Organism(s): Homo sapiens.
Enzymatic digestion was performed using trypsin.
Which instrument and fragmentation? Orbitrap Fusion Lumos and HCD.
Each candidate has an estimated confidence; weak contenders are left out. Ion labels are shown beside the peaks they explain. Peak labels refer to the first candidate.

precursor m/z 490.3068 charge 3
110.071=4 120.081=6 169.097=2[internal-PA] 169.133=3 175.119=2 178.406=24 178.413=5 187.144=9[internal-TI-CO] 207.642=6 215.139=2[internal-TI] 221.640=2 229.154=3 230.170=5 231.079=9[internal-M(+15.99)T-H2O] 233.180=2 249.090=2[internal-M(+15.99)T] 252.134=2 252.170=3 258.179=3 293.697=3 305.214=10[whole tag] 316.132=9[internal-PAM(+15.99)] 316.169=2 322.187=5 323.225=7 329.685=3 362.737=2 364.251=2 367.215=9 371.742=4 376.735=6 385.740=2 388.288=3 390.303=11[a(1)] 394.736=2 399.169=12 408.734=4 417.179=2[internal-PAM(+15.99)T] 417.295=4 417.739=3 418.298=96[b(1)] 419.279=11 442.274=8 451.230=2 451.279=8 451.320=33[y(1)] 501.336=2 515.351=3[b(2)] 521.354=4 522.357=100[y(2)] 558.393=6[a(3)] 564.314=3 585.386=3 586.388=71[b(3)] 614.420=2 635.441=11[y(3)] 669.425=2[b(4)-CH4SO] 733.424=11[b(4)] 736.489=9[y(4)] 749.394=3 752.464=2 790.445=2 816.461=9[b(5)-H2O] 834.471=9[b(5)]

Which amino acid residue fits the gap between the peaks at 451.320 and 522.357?
A difference of 71.037 is observed; it matches alanine (A), residue mass 71.037.

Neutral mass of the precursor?
It comes to 1467.899 Da, via (m/z − 1.00728) × 3.

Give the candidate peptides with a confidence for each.
(+304.21)-IPAM(+15.99)TIAK(+304.21), probability 0.99